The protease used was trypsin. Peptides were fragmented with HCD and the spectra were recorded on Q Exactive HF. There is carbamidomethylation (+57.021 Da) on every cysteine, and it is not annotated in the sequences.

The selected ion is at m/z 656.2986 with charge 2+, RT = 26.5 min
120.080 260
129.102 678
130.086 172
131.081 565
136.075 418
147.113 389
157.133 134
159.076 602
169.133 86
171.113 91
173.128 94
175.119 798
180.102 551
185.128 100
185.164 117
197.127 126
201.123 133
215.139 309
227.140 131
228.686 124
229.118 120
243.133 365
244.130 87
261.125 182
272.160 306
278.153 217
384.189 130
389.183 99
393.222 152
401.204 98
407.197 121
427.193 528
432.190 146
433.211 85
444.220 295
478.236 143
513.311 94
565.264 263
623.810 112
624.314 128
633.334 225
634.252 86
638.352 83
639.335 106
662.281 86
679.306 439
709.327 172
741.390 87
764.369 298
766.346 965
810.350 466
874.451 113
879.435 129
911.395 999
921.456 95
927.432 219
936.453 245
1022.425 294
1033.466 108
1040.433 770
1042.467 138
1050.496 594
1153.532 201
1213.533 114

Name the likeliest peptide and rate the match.
SALETMNSAEMK
Est. probability: 99%

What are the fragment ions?
y_1-H2O 129.102, y_1-NH3 130.086, a_2 131.081, y_1 147.113, b_2 159.076, y_2-NH3 261.125, b_3 272.160, y_2 278.153, y_3-H2O 389.183, b_4 401.204, y_3 407.197, y_4 478.236, y_5 565.264, y_6-NH3 662.281, y_6 679.306, y_7 810.350, y_8 911.395, y_9-H2O 1022.425, y_9 1040.433, y_10 1153.532

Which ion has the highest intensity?
Ion y_8 is the peak at m/z 911.395: the last 8 residues (TMNSAEMK), charge 1+.

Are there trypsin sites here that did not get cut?
None.

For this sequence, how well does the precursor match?
theoretical_mz=656.2996; error=-1.5 ppm.